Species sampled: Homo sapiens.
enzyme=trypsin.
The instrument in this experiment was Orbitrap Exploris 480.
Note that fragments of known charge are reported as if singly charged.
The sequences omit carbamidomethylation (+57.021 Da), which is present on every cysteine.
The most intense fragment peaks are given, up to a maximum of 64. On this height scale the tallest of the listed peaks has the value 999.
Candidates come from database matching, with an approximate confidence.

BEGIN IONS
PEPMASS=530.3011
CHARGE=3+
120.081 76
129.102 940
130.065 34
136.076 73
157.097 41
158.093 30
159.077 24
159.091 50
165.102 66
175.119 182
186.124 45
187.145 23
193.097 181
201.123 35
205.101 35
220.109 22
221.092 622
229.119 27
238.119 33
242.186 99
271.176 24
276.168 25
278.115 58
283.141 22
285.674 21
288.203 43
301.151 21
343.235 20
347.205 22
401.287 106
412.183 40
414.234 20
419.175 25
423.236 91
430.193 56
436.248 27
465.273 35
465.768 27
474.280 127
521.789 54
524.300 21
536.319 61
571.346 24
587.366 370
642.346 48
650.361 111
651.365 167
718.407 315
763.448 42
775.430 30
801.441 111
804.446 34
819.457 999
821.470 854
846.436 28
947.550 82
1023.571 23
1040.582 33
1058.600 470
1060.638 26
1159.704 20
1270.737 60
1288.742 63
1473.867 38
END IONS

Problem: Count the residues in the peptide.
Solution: 13 residues long.

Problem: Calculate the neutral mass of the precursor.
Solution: Multiplying (m/z − 1.00728) by 3 gives a neutral mass of 1587.881 Da.

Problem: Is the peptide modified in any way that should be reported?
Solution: Yes, as follows: deamidation on N1.

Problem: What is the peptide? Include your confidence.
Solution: N(deam)GKEVLKTMWLLR
Estimated confidence: confident

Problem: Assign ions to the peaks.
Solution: 175.119: y1 +R, 288.203: y2 +L, 401.287: y3 +L, 587.366: y4 +W, 718.407: y5 +M, 819.457: y6 +T, 947.550: y7 +K, 474.280: y7^2+, 1060.638: y8 +L, 1159.704: y9 +V, 1288.742: y10 +E, 1473.867: y12 +GK, 301.151: b3 +N(deam)GK, 430.193: b4 +E, 642.346: b6 +VL, 436.248: b8^2+ +KT, 158.093: y1-NH3, 271.176: y2-NH3, 285.674: y4-NH3^2+, 801.441: y6-H2O, 465.273: y7-H2O^2+, 465.768: y7-NH3^2+, 571.346: y9-H2O^2+, 1270.737: y10-H2O, 283.141: b3-H2O, 412.183: b4-H2O, 524.300: precursor-H2O^3+, 343.235: internal-LKT, 414.234: internal-GKEV, 419.175: internal-TMW, 159.091: immonium W

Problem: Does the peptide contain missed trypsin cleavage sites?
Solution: The peptide has 2, after K3 and K7.

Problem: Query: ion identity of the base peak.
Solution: The ion y6 accounts for m/z 819.457: the last 6 residues (TMWLLR), charge 1+.

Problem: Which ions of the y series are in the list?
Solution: y1, y2, y3, y4, y5, y6, y7, y8, y9, y10 and y12.